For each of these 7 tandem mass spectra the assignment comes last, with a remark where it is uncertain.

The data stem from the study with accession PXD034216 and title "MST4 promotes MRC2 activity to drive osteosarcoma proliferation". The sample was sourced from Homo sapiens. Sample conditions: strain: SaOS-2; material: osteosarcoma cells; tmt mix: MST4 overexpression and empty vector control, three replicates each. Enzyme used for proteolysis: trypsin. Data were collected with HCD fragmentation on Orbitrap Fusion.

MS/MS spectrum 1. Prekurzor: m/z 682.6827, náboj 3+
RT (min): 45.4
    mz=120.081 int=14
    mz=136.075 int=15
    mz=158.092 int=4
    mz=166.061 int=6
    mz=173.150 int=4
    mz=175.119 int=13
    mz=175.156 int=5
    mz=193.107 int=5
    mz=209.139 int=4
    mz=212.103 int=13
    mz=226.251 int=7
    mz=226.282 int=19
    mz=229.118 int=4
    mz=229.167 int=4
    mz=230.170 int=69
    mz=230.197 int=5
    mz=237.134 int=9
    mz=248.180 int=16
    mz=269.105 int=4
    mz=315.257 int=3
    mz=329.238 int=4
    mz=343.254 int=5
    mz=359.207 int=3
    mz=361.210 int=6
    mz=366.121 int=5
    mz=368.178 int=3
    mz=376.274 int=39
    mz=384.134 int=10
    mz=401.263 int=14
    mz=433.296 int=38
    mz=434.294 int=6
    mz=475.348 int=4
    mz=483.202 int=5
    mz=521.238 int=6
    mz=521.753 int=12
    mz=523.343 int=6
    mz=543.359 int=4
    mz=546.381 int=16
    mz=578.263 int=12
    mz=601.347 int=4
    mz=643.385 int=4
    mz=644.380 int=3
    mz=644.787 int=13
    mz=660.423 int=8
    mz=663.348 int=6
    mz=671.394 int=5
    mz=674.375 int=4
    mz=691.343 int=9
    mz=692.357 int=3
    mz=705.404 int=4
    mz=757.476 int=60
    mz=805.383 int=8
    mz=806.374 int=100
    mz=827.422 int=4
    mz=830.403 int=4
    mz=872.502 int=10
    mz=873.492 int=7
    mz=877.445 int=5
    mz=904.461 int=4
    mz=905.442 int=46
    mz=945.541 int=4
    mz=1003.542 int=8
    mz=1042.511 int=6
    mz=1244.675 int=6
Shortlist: {"(tmt)-MC(cam)GIDVHMDPNIGK(tmt) via the M+1 peak": 0.99}
Theoretical neutral mass: 2044.0310 Da
What each peak is: int. VH-CO at 209.139, int. PN at 212.103, int. ID at 229.118, cleaved tag at 230.170, int. VH at 237.134, int. HM at 269.105, b1 at 361.210, y1 at 376.274, int. HMD at 384.134, y2 at 433.296, int. DVHM at 483.202, b2 at 521.238, b7++ at 521.753, y3 at 546.381, b3 at 578.263, b9++ at 644.787, y4 at 660.423, a4 at 663.348, b4 at 691.343, y5 at 757.476, b5 at 806.374, y6 at 872.502, a6 at 877.445, b6 at 905.442, y7 at 1003.542

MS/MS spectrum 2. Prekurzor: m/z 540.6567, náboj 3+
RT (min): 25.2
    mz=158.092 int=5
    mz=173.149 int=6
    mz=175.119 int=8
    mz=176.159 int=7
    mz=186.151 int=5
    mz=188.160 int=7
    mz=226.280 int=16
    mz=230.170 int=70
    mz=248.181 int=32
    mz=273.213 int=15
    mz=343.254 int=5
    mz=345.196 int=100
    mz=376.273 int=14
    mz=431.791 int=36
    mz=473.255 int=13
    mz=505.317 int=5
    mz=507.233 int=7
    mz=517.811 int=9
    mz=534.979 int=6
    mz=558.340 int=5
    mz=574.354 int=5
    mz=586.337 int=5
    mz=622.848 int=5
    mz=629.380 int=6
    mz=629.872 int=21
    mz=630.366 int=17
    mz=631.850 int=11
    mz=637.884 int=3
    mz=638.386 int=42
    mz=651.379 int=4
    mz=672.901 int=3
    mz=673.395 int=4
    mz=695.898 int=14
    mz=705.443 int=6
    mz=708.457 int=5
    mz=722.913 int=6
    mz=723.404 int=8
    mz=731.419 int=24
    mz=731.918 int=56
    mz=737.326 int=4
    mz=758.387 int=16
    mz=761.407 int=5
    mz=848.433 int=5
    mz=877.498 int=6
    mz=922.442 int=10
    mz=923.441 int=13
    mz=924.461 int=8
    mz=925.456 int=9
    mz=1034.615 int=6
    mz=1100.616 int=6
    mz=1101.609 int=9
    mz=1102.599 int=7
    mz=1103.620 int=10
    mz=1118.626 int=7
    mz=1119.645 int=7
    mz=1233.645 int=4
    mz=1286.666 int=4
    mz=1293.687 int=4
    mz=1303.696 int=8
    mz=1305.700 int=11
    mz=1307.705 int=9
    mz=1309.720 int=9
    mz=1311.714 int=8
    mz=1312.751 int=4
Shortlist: {"(tmt)-N(deam)QIGDK(tmt)EK(tmt)": 0.99}
Theoretical neutral mass: 1618.9499 Da
What each peak is: cleaved tag at 230.170, b1 at 345.196, y1 at 376.273, y3++ at 431.791, b2 at 473.255, y2 at 505.317, y5++ at 517.811, precursor-NH3+++ at 534.979, a3 at 558.340, y6++ at 574.354, b3 at 586.337, b7++ at 622.848, y7-H2O++ at 629.380, y7-NH3++ at 629.872, y7++ at 638.386, b5 at 758.387, y5 at 1034.615

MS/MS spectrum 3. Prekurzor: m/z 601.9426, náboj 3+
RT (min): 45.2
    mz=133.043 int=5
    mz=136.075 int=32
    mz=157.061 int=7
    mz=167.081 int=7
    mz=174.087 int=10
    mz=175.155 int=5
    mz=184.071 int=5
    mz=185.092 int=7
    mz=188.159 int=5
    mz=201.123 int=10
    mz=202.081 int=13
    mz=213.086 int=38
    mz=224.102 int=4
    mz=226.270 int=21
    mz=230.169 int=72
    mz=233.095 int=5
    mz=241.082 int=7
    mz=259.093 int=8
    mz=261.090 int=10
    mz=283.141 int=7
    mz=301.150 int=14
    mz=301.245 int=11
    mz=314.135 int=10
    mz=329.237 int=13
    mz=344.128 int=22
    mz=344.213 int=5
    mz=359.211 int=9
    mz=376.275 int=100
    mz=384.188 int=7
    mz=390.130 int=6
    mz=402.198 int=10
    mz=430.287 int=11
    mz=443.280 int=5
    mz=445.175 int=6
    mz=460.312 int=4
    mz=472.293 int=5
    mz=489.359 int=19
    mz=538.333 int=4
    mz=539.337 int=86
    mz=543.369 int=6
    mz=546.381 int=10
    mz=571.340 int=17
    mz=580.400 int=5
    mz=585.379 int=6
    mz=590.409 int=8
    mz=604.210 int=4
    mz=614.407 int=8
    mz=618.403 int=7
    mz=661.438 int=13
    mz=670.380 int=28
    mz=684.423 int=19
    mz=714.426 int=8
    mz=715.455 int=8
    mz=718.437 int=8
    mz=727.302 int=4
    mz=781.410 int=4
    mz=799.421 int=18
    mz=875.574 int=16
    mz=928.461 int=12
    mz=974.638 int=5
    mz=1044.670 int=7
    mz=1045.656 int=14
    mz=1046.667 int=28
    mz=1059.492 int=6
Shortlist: {"NSVTPDMMEEMYK(tmt)": 0.99}
Theoretical neutral mass: 1802.8092 Da
What each peak is: immonium Y at 136.075, a2 at 174.087, b2-H2O at 184.071, b2 at 202.081, cleaved tag at 230.169, b3-H2O at 283.141, b3 at 301.150, int. TPD at 314.135, int. PDM at 344.128, y1 at 376.275, b4-H2O at 384.188, int. MEE at 390.130, b4 at 402.198, int. TPDM at 445.175, y2 at 539.337, int. PDMME at 604.210, y3 at 670.380, b7-H2O at 727.302, y4-H2O at 781.410, y4 at 799.421, y5 at 928.461, y6 at 1059.492

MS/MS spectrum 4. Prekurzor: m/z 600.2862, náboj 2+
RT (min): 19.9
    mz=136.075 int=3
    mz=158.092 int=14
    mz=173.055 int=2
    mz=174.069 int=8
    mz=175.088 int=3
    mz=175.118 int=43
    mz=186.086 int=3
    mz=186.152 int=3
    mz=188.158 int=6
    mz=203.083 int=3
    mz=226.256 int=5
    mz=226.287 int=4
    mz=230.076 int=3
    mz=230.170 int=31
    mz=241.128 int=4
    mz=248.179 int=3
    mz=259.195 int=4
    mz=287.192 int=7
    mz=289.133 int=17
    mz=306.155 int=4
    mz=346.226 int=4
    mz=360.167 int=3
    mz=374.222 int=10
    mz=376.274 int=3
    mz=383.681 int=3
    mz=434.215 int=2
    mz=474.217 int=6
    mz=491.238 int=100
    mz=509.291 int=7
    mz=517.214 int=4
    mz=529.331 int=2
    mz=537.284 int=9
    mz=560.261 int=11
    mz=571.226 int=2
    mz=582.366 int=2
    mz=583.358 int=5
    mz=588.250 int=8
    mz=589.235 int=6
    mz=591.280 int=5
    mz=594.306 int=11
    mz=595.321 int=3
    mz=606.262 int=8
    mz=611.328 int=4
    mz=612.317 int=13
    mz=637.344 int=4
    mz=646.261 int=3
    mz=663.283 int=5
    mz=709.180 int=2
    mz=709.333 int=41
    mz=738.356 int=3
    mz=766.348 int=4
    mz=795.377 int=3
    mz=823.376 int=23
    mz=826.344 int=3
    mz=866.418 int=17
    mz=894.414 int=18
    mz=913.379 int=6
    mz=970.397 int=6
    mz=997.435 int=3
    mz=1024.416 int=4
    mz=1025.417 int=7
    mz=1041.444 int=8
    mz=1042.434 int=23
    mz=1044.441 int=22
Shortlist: {"(tmt)-GSYGN(deam)GGAMR": 0.99}
Theoretical neutral mass: 1198.5604 Da
What each peak is: immonium Y at 136.075, y1-NH3 at 158.092, int. GN(deam) at 173.055, int. AM-CO at 175.088, y1 at 175.118, int. GGA at 186.086, int. AM at 203.083, int. GN(deam)G at 230.076, cleaved tag at 230.170, a1 at 259.195, b1 at 287.192, y2-NH3 at 289.133, y2 at 306.155, a2 at 346.226, y3-NH3 at 360.167, b2 at 374.222, y4 at 434.215, y5-NH3 at 474.217, y5 at 491.238, a3 at 509.291, b3 at 537.284, y6-NH3 at 589.235, precursor-H2O++ at 591.280, b4 at 594.306, y6 at 606.262, y7-NH3 at 646.261, y7 at 663.283, b5 at 709.333, a6 at 738.356, b6 at 766.348, a7 at 795.377, b7 at 823.376, y8 at 826.344, a8 at 866.418, b8 at 894.414, y9 at 913.379

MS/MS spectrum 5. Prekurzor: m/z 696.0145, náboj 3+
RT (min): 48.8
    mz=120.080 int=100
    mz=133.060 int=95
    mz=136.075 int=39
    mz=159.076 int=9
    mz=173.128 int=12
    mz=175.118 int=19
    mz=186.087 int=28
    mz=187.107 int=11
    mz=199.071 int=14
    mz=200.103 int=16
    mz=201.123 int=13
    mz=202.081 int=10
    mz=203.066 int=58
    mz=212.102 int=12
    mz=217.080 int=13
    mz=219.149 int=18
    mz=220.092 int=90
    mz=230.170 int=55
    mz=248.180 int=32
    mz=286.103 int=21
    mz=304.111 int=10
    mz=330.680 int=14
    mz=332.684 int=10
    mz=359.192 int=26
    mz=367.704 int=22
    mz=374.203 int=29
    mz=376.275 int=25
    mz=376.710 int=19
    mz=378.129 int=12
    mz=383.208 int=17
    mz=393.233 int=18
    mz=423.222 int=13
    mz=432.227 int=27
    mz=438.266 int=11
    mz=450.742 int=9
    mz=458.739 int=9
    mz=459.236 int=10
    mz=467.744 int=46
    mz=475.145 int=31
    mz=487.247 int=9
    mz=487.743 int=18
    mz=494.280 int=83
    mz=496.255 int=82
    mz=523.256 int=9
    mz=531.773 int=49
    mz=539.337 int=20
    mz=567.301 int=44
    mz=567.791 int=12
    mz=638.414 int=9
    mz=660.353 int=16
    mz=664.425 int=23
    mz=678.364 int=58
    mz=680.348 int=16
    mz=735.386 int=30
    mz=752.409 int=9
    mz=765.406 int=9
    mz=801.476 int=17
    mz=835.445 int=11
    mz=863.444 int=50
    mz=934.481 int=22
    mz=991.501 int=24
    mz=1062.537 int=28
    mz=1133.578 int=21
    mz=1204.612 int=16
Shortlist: {"(tmt)-YTPSGQAGAAASESLFVSN": 0.99}
Theoretical neutral mass: 2085.0218 Da
What each peak is: immonium F at 120.080, y1 at 133.060, immonium Y at 136.075, int. AS at 159.076, int. SL-CO at 173.128, int. GQ at 186.087, int. VS at 187.107, int. SE-H2O at 199.071, int. QA at 200.103, int. SL at 201.123, y2-H2O at 202.081, y2-NH3 at 203.066, int. SE at 217.080, y2 at 220.092, cleaved tag at 230.170, int. SES-H2O at 286.103, int. SES at 304.111, b1 at 393.233, b2 at 494.280, b4-H2O at 660.353, b4 at 678.364, b5 at 735.386, a6 at 835.445, b6 at 863.444, b7 at 934.481, b8 at 991.501, b9 at 1062.537, b10 at 1133.578, b11 at 1204.612

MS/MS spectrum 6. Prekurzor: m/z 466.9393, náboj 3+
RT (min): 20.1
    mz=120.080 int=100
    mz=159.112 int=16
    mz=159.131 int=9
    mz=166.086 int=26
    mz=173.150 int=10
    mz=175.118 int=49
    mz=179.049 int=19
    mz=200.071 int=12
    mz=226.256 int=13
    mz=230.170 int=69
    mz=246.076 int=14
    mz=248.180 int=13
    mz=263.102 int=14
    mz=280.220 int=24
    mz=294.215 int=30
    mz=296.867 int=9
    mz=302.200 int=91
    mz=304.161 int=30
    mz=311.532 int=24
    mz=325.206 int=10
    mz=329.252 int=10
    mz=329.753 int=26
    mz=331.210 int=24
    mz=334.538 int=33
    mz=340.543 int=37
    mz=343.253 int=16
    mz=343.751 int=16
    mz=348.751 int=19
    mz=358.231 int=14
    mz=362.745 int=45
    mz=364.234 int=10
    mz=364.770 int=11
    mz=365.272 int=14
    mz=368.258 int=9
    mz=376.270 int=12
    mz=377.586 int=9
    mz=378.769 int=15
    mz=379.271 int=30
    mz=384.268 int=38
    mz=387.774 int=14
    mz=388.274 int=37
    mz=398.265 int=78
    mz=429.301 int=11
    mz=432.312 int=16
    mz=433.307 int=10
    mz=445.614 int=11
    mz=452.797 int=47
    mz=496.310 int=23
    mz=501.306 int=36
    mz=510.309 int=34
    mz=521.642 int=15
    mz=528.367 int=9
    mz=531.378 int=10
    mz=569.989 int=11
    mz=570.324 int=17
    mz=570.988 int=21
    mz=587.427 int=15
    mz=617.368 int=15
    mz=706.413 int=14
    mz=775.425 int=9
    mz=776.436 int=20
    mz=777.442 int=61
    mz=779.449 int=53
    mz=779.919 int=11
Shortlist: {"(tmt)-K(tmt)HAHSVNF via the M+1 peak": 0.90}
Theoretical neutral mass: 1396.7981 Da
What each peak is: immonium F at 120.080, y1 at 166.086, cleaved tag at 230.170, y2-NH3 at 263.102, b1++ at 294.215, b2++ at 362.745, b3++ at 398.265, b5-H2O++ at 501.306, b5++ at 510.309, b1 at 587.427

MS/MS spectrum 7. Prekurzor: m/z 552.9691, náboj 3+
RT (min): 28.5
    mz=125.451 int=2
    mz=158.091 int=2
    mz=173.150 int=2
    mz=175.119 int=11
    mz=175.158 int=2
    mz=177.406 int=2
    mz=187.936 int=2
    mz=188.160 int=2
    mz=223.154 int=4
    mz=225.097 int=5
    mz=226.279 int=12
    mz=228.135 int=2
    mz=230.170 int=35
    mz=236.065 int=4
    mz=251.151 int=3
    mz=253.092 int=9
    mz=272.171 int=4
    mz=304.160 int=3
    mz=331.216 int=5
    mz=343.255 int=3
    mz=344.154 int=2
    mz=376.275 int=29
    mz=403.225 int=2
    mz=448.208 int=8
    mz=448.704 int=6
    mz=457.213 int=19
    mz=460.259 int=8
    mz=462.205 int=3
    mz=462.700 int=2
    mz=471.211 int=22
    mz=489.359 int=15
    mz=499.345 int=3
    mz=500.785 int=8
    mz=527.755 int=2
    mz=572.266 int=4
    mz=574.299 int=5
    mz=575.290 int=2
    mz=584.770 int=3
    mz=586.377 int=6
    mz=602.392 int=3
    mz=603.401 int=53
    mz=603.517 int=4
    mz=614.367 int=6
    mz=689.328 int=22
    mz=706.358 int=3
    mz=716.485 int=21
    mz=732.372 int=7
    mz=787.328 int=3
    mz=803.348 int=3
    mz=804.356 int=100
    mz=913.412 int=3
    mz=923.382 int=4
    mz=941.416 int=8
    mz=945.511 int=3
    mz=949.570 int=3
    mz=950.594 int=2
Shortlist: {"(tmt)-TENN(deam)DHINLK(tmt)": 0.70, "(tmt)-TEN(deam)NDHINLK(tmt)": 0.25}
Same sequence; the site is what is uncertain.
What each peak is for the leading candidate: int. HI-CO at 223.154, int. DH-CO at 225.097, int. IN at 228.135, cleaved tag at 230.170, int. HI at 251.151, int. DH at 253.092, b1 at 331.216, y1 at 376.275, b2 at 460.259, b6-H2O++ at 462.205, b6-NH3++ at 462.700, b6++ at 471.211, y2 at 489.359, b7++ at 527.755, b3 at 574.299, b8++ at 584.770, y3-NH3 at 586.377, y3 at 603.401, b4 at 689.328, y4 at 716.485, b5-NH3 at 787.328, b5 at 804.356, a6 at 913.412, b6 at 941.416